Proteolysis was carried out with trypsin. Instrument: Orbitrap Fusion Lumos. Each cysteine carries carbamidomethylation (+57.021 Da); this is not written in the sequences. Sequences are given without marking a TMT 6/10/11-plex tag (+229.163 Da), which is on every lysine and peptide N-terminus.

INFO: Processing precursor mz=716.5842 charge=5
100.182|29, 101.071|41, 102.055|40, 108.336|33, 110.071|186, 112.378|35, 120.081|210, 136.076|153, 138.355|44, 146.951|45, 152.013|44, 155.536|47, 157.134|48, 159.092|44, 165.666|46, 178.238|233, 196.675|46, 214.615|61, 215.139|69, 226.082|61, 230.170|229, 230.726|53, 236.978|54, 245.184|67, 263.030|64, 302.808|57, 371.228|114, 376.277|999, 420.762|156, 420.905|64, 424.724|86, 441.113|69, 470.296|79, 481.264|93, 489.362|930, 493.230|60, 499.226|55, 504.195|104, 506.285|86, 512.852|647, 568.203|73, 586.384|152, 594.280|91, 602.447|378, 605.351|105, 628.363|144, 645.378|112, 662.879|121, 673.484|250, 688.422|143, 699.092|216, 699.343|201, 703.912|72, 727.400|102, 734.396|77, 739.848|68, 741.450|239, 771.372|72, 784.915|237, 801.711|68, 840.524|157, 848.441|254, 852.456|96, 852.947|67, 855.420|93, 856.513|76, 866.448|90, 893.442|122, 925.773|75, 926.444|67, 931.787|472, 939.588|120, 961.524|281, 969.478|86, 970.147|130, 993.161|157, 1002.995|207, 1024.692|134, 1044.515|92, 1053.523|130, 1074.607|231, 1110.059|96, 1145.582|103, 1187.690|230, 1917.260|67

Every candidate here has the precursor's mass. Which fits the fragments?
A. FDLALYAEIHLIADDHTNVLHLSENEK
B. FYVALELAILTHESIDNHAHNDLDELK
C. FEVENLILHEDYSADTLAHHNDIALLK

C - FEVENLILHEDYSADTLAHHNDIALLK. The counts of b and y ions that match are 2 for A, 4 for B and 25 for C.

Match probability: 99%
Peak annotations: {"E immonium": 102.055, "H immonium": 110.071, "F immonium": 120.081, "Y immonium": 136.076, "internal TL": 215.139, "intact tag": 230.170, "y(2)^2": 245.184, "y(1)": 376.277, "y(2)": 489.362, "internal HHND": 504.195, "b(2)": 506.285, "y(3)": 602.447, "b(3)": 605.351, "y(9)^2": 645.378, "b(9)^2": 662.879, "y(4)": 673.484, "b(10)^2": 727.400, "b(4)": 734.396, "b(11)^2": 784.915, "b(5)": 848.441, "b(12)^2": 866.448, "b(21)^3": 893.442, "b(22)^3": 931.787, "b(6)": 961.524, "b(23)^3": 969.478, "b(24)^3": 993.161, "b(15)^2": 1002.995, "b(16)-H2O^2": 1044.515, "b(16)^2": 1053.523, "b(7)": 1074.607, "b(17)^2": 1110.059, "b(18)^2": 1145.582, "b(8)": 1187.690}